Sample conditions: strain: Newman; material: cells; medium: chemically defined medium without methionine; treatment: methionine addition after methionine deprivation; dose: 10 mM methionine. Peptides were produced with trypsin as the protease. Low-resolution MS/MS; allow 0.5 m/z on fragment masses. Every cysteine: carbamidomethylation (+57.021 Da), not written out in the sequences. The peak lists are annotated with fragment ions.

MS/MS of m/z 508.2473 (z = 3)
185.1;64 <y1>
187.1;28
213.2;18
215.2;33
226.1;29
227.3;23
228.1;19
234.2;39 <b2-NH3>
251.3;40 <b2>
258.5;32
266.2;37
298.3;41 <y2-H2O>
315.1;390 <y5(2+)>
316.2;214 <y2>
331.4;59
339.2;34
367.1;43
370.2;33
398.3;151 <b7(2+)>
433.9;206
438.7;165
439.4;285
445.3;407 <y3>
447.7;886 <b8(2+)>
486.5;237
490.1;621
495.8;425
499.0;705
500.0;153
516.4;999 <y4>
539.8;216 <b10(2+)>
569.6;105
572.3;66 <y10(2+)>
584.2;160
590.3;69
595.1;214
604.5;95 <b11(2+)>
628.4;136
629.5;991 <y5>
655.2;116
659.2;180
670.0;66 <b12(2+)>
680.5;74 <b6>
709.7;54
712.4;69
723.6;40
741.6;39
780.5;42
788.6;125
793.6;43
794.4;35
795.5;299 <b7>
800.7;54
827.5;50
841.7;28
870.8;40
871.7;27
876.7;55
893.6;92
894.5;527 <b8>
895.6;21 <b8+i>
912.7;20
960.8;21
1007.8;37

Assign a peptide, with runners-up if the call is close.
NK(+8)ENADDVIAEMR(+10) (99%)